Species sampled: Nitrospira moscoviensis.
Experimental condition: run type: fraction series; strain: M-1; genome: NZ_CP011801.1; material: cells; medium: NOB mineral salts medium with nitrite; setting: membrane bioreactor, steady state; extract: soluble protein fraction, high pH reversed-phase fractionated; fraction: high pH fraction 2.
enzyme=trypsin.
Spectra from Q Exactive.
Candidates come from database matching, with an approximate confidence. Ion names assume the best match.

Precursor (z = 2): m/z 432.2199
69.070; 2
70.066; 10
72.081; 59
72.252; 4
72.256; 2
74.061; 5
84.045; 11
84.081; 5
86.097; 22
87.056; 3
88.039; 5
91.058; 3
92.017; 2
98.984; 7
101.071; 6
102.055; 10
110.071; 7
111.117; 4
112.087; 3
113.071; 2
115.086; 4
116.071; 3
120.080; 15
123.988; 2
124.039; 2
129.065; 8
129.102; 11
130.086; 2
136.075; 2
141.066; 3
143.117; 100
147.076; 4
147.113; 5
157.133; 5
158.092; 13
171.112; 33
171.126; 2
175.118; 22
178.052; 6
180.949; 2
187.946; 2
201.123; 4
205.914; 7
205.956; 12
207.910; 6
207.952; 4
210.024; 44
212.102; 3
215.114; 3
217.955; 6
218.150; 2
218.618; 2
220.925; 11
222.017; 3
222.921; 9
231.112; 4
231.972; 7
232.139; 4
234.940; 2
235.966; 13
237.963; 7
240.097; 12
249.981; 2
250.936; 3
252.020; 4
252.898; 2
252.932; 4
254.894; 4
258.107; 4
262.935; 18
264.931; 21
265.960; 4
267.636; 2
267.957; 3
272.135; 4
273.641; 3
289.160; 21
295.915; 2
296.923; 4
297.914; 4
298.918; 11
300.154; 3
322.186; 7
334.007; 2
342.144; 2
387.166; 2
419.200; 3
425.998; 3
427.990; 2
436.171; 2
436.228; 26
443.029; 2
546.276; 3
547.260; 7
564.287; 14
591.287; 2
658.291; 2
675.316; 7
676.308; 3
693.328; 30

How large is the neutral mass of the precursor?
Multiplying (m/z − 1.00728) by 2 gives a neutral mass of 862.425 Da.

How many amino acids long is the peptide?
It has 8 residues.

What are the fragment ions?
imm(V)	72.081
imm(E-H2O)	84.045
imm(Q)	101.071
imm(E)	102.055
imm(R-NH3)	112.087
imm(F)	120.080
a2	143.117
y1-NH3	158.092
b2	171.112
y1	175.118
y2-NH3	215.114
y4^2+	218.618
y2	232.139
int. EQ-H2O	240.097
int. EQ	258.107
y3-NH3	272.135
y3	289.160
b3	300.154
y4-NH3	419.200
y4	436.228
y5-NH3	547.260
y5	564.287
y6-H2O	675.316
y6	693.328

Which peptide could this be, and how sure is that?
AVEQFGGR
Certainty: near certain, 99%
Not ruled out: -

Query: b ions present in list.
b2 and b3.

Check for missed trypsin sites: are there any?
No, none.

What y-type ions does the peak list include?
y1, y2, y3, y4, y5 and y6.